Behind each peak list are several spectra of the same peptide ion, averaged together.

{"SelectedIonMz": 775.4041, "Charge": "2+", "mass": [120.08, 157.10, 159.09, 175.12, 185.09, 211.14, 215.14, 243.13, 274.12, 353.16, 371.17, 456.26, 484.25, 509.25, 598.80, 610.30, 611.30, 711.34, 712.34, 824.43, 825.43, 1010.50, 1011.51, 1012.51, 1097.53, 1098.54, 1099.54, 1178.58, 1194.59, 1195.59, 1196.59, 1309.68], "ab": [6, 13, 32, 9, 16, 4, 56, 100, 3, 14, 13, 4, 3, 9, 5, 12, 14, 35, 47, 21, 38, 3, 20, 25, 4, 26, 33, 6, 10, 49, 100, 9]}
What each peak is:
157.10: PS-CO internal
159.09: imm. W
175.12: y1
185.09: PS internal
211.14: LP internal
215.14: a2
243.13: b2
274.12: SW internal
353.16: PSW-H2O internal
371.17: PSW internal
484.25: LPSW internal
509.25: y4
610.30: y5
711.34: y6
824.43: y7
1010.50: y8
1097.53: y9
1194.59: y10
1195.59: b11-NH3
Interpretation: LELPSWLTTGNYR (0.99)
Mods: none
Molecular formula: C71H108N18O21
Share of listed intensity explained: 55%
Backbone bonds with an ion: 9 of 12
Protein's organism: Homo sapiens
Stretches of unproven order: L1-E2, G10-Y12

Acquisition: The sample was obtained from Homo sapiens. Method used for fragmentation: HCD.